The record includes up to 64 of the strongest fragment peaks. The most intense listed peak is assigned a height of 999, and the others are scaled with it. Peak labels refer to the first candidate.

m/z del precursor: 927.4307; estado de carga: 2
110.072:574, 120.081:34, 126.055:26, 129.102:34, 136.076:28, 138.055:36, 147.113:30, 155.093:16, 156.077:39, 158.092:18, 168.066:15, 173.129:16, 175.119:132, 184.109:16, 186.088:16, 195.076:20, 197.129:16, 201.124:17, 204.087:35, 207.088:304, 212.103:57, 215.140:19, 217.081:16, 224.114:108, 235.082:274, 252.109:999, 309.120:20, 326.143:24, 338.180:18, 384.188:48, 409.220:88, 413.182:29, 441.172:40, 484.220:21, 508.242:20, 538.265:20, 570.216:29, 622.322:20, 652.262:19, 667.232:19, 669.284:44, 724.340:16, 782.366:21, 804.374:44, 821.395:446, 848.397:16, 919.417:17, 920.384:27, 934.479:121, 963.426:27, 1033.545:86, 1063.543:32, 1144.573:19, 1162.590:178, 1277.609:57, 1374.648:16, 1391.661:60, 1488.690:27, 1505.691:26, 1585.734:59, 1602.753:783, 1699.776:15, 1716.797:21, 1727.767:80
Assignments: y1 +R 175.119, y2 +Y 338.180, y3 +A 409.220, y4 +E 538.265, y5 +W 724.340, y6 +P 821.395, y7 +I 934.479, y8 +V 1033.545, y9 +E 1162.590, y10 +D 1277.609, y11 +N 1391.661, y12 +N 1505.691, y13 +P 1602.753, y14 +N 1716.797, b2 +HN 252.109, b8 920.384, y1-NH3 158.092, y6-NH3 804.374, y9-H2O 1144.573, y13-NH3 1585.734, y14-NH3 1699.776, b2-NH3 235.082, a2 224.114, int NP-CO 184.109, int NP 212.103, int NPN 326.143, int PWE 413.182, int PNND 441.172, int PWEA 484.220, int PNNDE 570.216, int PNNDEV 669.284, imm H 110.072, imm Y 136.076
Assignment: HNPNNDEVIPWEAYR (very strong)
Mods: none; Monoisotopic mass: 1852.8493 Da; Precursor mass error: -1.3 ppm; Bond coverage: 14 of 14; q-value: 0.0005; Protein match: Reticulocalbin-3 (LOC118263435, A0A2H1WQL7); Organism: Spodoptera frugiperda; Precursor neutral mass: 1852.847 Da; Termini: one end was not made by the enzyme

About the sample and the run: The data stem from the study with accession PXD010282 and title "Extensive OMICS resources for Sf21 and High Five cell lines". The study's record names Spodoptera frugiperda and Trichoplusia ni. Digestion was done with trypsin. Where isotope peaks gave a fragment's charge, it was converted to its singly charged m/z.